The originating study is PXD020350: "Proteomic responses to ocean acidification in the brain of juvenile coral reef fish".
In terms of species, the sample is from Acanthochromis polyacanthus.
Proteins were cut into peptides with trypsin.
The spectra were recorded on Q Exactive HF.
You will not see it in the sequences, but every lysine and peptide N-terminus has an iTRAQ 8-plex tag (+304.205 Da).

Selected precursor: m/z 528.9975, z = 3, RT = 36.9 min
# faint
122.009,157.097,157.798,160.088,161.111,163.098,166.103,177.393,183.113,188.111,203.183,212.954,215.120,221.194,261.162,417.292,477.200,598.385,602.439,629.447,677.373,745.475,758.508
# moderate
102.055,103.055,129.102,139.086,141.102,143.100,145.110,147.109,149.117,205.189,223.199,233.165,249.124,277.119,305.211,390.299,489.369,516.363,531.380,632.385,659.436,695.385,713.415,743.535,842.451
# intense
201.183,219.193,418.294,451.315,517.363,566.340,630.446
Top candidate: LVLIFEDK (confidence 0.99)
PTMs: only the fixed ones
Elemental formula: C61[13C]14H125N15[15N]2O19
Monoisotopic mass: 1583.9748 Da
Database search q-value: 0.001
Order not shown by the fragments: none
Assignments: imm E = 102.055; internal FE-CO = 249.124; internal FE = 277.119; cleaved tag = 305.211; a1 = 390.299; b1 = 418.294; y1 = 451.315; a2 = 489.369; b2 = 517.363; y2 = 566.340; b3 = 630.446; y3-H2O = 677.373; y3 = 695.385; b4 = 743.535; y4 = 842.451